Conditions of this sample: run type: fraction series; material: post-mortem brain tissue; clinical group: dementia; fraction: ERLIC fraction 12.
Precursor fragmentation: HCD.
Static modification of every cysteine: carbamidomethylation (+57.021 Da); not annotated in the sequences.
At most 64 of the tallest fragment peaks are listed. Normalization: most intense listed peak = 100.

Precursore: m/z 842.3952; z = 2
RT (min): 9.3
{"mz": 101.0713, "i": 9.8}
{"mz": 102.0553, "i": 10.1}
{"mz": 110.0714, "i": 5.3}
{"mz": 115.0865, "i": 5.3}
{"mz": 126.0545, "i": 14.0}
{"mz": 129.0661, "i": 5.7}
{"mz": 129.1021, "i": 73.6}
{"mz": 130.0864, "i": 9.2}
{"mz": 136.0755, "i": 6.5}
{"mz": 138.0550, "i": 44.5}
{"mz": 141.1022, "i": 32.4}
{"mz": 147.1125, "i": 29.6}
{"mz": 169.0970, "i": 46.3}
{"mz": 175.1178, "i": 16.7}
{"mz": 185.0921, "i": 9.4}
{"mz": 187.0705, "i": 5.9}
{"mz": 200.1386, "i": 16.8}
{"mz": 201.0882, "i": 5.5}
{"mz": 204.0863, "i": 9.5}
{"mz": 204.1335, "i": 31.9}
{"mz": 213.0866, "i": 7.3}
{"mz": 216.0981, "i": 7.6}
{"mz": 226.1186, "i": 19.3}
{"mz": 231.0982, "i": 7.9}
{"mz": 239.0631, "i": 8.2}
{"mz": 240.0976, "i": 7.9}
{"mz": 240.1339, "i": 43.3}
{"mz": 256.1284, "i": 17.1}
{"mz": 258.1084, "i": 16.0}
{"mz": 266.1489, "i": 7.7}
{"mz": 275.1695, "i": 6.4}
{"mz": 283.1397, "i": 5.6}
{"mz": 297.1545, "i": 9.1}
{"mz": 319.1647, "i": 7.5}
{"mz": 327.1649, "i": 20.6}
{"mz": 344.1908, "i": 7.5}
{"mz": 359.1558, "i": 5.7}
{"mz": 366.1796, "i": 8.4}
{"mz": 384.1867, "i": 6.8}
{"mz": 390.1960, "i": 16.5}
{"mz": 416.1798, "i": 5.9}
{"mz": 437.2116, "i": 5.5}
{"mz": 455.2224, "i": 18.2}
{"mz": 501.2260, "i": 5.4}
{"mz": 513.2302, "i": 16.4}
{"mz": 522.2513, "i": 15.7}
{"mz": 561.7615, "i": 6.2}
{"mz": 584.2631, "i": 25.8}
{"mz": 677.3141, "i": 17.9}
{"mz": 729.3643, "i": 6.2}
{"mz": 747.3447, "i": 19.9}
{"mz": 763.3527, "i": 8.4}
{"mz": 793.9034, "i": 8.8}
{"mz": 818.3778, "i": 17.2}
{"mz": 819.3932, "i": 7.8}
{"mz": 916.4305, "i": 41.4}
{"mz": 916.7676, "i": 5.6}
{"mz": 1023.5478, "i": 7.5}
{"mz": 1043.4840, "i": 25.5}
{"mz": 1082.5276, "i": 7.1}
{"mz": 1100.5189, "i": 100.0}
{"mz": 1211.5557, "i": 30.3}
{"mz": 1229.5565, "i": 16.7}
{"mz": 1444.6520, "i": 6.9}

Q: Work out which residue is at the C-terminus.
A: Lysine, K.

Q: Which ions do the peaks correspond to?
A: y1 147.1125 | y2 204.1335 | y3 319.1647 | y4 390.1960 | y7 677.3141 | y9 819.3932 | y10 916.4305 | y12 1100.5189 | y13 1229.5565 | y15 1444.6520 | b2 169.0970 | b3 240.1339 | b4 327.1649 | b5 455.2224 | b6 584.2631 | y1-H2O 129.1021 | y1-NH3 130.0864 | y5-H2O 501.2260 | y12-H2O 1082.5276 | y13-H2O 1211.5557 | b5-H2O 437.2116 | a2 141.1022 | PS internal 185.0921 | AD internal 187.0705 | AE internal 201.0882 | SQ internal 216.0981 | QE-H2O internal 240.0976 | PAS internal 256.1284 | QE internal 258.1084 | ASAE internal 359.1558 | PASQ internal 384.1867 | ASQE internal 416.1798 | PASQE internal 513.2302 | imm Q 101.0713 | imm E 102.0553

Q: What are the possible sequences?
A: {"APASQEPSPAASAEADGK": 0.99}

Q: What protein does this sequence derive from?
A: Dynamin-1-like protein (DNM1L, O00429), residues 541 to 558.